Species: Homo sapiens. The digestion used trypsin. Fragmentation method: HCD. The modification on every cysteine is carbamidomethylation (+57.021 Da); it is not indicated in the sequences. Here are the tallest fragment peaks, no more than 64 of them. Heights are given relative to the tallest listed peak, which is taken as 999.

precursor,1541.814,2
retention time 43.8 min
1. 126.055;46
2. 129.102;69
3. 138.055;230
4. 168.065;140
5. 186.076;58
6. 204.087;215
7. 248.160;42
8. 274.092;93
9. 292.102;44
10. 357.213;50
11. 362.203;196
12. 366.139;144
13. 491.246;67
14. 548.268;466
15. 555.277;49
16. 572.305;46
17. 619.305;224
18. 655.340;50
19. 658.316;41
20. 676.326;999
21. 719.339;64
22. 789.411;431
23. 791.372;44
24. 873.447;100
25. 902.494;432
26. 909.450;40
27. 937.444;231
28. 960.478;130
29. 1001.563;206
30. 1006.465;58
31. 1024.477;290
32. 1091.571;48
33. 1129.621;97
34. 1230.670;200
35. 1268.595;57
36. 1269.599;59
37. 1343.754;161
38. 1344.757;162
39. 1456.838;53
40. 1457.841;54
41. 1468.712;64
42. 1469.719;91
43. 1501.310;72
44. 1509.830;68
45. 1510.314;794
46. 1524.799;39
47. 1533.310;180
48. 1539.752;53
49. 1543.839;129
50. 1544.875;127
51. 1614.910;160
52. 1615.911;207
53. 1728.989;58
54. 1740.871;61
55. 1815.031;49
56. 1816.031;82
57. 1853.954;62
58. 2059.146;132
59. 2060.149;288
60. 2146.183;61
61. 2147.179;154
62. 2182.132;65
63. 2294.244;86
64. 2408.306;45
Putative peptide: KVETNM[+15.9949]AFSPFSIASLLTQVLLGAGENTK, probability 99%
Modified residues: oxidation on M6; Matched intensity: 71%; Cleavages seen: 21 of 28; Protein: Plasma protease C1 inhibitor (SERPING1, P05155); Organism: Homo sapiens
Peaks accounted for: 129.102 = y1-18 | 248.160 = y2 | 357.213 = b3 | 362.203 = y3 | 491.246 = y4 | 548.268 = y5 | 555.277 = b5-17 | 572.305 = b5 | 619.305 = y6 | 655.340 = b6-64 | 658.316 = y7-18 | 676.326 = y7 | 719.339 = b6 | 789.411 = y8 | 873.447 = b8-64 | 902.494 = y9 | 909.450 = a8 | 937.444 = b8 | 960.478 = b9-64 | 1001.563 = y10 | 1006.465 = b9-18 | 1024.477 = b9 | 1129.621 = y11 | 1230.670 = y12 | 1268.595 = b11 | 1269.599 = b11 13C | 1343.754 = y13 | 1344.757 = y13 13C | 1456.838 = y14 | 1457.841 = y14 13C | 1468.712 = b13 | 1469.719 = b13 13C | 1533.310 = parent-17(2+) | 1539.752 = b14 | 1614.910 = y16 | 1615.911 = y16 13C | 1815.031 = y18 | 1816.031 = y18 13C | 2059.146 = y20 | 2060.149 = y20 13C | 2146.183 = y21 | 2147.179 = y21 13C